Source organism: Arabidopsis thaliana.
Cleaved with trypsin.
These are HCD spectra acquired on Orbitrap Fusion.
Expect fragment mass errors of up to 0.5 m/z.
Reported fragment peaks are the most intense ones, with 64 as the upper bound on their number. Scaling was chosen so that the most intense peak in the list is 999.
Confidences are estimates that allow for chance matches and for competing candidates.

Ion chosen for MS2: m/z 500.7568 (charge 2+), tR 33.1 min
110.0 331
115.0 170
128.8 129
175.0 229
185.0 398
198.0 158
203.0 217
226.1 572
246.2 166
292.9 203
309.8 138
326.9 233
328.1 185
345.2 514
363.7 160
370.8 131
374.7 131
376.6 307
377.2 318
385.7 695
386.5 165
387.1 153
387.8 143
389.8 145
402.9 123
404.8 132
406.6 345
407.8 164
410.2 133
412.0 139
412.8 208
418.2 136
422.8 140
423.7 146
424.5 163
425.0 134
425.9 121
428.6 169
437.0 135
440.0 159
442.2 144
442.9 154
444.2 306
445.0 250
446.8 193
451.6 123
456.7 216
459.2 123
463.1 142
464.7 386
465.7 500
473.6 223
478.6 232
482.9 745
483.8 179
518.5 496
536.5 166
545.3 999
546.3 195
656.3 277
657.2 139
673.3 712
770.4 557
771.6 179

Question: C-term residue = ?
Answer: Arginine, symbol R.

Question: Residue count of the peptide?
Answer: Residues: 9.

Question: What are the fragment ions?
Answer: 175.0: y1; 246.2: y2; 345.2: y3; 444.2: y4; 545.3: y5; 673.3: y6; 770.4: y7; 385.7: y7++; 656.3: b6; 203.0: a2; 546.3: y5 13C; 657.2: b6 13C; 771.6: y7 13C

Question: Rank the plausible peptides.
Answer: DDPQTVVAR [0.99]